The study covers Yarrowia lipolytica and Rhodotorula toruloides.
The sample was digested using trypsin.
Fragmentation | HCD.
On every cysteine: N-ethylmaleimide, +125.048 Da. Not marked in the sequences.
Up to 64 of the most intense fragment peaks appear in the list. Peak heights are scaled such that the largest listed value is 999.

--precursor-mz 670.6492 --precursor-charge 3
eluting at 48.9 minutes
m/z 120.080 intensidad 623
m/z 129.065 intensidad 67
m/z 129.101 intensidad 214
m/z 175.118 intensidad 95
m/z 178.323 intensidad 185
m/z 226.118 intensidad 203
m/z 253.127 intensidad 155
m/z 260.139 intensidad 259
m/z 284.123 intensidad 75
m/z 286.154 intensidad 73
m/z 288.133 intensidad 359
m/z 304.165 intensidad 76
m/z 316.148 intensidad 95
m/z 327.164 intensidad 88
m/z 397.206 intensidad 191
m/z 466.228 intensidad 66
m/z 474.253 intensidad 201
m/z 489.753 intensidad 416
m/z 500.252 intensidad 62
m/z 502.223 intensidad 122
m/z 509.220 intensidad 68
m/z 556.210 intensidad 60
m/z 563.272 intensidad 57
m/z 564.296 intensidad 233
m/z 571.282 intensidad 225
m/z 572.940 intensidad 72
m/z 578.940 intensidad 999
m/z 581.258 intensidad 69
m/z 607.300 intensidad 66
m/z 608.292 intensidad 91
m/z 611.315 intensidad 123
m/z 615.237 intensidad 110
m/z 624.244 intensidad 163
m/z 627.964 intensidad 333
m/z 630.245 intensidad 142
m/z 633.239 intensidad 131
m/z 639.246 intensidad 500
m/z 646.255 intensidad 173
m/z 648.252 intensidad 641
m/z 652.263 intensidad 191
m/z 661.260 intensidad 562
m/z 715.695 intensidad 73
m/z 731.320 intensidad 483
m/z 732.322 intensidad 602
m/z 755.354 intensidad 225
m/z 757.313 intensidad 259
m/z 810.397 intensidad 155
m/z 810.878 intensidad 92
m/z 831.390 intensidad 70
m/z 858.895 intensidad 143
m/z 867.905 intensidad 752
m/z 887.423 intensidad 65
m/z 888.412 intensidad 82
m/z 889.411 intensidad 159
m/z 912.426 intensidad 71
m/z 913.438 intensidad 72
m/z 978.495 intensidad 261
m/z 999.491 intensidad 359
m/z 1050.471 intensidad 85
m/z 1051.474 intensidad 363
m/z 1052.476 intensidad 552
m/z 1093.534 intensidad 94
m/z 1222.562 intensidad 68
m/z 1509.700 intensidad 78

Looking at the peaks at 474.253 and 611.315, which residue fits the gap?
They sit 137.062 apart, and that matches histidine (H) (residue mass 137.059).

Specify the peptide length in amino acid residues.
A total of 18 residues.

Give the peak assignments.
474.253 is y4+, 611.315 is y5+, 810.397 is y7+, 978.495 is y9+, 489.753 is y9++, 1093.534 is y10+, 1222.562 is y11+, 1509.700 is y13+, 755.354 is y13++, 867.905 is y15++, 578.940 is y15+++, 627.964 is y16+++, 129.065 is b2+, 129.101 is y1-H2O+, 810.878 is y14-NH3++, 858.895 is y15-H2O++, 284.123 is int(DPA), 327.164 is int(PQT), 757.313 is int(PQTWED), 120.080 is immonium F

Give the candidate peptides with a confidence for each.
{"GAFPQTWEDPAAQHPETK": "near certain"}